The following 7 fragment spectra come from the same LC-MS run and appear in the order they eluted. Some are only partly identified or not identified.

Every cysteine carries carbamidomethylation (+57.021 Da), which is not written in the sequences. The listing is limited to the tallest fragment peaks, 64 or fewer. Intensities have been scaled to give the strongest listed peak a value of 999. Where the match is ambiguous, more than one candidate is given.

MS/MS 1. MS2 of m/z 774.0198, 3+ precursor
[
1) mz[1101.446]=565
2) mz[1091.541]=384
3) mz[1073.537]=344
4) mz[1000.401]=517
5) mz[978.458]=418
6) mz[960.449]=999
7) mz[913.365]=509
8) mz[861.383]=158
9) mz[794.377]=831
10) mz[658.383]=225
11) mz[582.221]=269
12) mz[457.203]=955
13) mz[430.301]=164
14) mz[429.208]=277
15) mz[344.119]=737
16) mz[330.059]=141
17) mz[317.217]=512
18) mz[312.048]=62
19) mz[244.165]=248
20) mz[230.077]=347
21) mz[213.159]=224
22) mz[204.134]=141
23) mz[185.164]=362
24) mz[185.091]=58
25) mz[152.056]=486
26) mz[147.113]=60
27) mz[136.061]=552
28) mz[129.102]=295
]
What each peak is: 147.11 y1; 244.17 y2; 913.37 y8; 1000.40 y9; 1101.45 y10; 213.16 b2; 794.38 b8; 978.46 b10; 1091.54 b11; 129.10 y1-H2O; 960.45 b10-H2O; 1073.54 b11-H2O; 185.16 a2; 185.09 int PS
Interpretation: VLSANHGDPSIQTSGSEQTS(+79.97)PK
Confidence: 70%
Other contenders: VLSANHGDPSIQTSGSEQT(+79.97)SPK (15%); VLSANHGDPSIQTSGS(+79.97)EQTSPK (5%)
These differ only in where the modification sits.
Organism: Homo sapiens

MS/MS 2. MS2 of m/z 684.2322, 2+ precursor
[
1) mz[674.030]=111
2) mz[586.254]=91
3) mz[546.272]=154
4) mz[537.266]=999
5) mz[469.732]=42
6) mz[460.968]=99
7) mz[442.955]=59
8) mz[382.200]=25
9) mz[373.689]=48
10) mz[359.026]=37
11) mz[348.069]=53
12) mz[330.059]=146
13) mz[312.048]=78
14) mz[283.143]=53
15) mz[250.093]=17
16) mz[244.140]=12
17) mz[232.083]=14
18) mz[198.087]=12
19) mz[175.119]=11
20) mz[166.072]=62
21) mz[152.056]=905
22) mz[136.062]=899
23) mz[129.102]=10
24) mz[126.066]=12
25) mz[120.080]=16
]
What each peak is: no ion series assigned
Interpretation: unidentified

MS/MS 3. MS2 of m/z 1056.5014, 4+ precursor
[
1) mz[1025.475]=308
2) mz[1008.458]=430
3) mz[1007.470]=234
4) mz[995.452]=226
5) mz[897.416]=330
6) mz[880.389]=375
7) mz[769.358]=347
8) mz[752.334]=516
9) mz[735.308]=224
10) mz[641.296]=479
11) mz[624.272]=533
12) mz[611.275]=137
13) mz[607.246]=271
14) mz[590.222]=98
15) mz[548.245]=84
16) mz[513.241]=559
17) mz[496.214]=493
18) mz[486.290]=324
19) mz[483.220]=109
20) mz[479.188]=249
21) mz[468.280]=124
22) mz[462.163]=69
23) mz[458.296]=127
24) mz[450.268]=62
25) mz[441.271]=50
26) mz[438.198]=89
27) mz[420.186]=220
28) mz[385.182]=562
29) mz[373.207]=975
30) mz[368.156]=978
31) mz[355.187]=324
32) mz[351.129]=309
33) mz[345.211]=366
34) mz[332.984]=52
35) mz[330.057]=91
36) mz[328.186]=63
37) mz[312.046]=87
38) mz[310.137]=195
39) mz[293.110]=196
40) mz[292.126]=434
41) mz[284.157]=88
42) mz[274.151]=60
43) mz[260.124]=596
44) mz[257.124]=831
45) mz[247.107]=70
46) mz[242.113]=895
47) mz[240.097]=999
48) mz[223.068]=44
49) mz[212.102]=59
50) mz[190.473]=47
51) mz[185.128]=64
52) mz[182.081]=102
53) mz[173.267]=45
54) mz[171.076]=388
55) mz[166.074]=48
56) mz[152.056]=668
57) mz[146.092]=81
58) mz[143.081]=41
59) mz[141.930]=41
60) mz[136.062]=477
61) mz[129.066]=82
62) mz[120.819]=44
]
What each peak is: no ion series assigned
Interpretation: no confident match

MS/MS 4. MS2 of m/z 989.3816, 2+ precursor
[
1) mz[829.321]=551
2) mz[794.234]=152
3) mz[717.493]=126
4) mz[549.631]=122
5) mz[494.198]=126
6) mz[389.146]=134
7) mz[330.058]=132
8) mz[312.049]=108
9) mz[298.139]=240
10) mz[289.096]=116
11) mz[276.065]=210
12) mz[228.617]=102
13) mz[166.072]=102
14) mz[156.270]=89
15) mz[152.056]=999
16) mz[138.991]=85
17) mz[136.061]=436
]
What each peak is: 829.32 y7; 276.07 b2; 389.15 b3
Interpretation: DCLCQLCAQPM(+15.99)SSS(+79.97)PK
Confidence: 35%
Other contenders: DCLCQLCAQPM(+15.99)SS(+79.97)SPK (15%); DCLCQLCAQPM(+15.99)S(+79.97)SSPK (10%); anything else (40%)
These differ only in where the modification sits.

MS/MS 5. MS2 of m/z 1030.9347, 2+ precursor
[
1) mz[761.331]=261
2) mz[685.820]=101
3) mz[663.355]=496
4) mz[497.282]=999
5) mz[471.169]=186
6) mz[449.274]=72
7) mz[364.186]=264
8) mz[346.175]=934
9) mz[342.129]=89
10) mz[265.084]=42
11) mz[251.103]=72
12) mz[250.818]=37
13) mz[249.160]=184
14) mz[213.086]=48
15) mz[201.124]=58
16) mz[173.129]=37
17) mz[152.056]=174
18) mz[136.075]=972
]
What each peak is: 497.28 y4; 761.33 y6; 201.12 b2; 364.19 b3; 663.36 y6-H3PO4; 346.18 b3-H2O; 173.13 a2; 213.09 int PD; 251.10 int SY; 342.13 int PDE; 471.17 int PDEE; 136.08 Y immonium
Interpretation: ISYIPDEEVSS(+79.97)PS(+79.97)PPQR
Confidence: 80%
Other contenders: ISYIPDEEVS(+79.97)SPS(+79.97)PPQR (10%)
These differ only in where the modification sits.
Organism: Homo sapiens

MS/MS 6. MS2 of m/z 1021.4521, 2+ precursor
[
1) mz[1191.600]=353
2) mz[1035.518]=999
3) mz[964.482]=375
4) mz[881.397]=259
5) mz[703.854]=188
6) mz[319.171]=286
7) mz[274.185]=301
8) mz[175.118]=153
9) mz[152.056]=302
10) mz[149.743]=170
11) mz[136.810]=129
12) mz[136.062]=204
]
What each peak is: 175.12 y1; 319.17 y3; 964.48 y9; 1035.52 y10; 1191.60 y12
Interpretation: FTS(+79.97)QGSYGVAGNVFIDSGR
Confidence: 35%
Other contenders: FTSQGS(+79.97)YGVAGNVFIDSGR (30%); FT(+79.97)SQGSYGVAGNVFIDSGR (15%); FTSQGSY(+79.97)GVAGNVFIDSGR (10%)
These differ only in where the modification sits.
Organism: Homo sapiens

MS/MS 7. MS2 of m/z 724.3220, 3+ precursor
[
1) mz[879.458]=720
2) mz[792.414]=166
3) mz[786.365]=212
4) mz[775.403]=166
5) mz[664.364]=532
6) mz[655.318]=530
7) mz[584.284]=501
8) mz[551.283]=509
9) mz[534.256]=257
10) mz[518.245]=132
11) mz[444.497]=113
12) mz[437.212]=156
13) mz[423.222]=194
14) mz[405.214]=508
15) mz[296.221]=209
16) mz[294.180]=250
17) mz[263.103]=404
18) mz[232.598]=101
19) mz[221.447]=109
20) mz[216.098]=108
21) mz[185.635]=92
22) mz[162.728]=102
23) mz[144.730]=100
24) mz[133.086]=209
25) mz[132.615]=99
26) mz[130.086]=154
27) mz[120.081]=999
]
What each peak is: 294.18 y2; 423.22 y3; 551.28 y4; 664.36 y5; 792.41 y6; 879.46 y7; 130.09 y1-NH3; 405.21 y3-H2O; 534.26 y4-NH3; 775.40 y6-NH3; 216.10 int QS; 263.10 int FD; 120.08 F immonium
Interpretation: ATS(+79.97)NVFAMFDQSQIQEFK
Confidence: 50%
Other contenders: AT(+79.97)SNVFAMFDQSQIQEFK (40%)
These differ only in where the modification sits.

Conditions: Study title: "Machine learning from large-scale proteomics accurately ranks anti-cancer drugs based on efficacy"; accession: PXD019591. The sample derives from Homo sapiens. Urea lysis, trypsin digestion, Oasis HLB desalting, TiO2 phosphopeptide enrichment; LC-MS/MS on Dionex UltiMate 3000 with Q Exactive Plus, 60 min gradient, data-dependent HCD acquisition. Sample details: material: cancer cell line. Proteolytic enzyme: trypsin. MS used: Q Exactive Plus.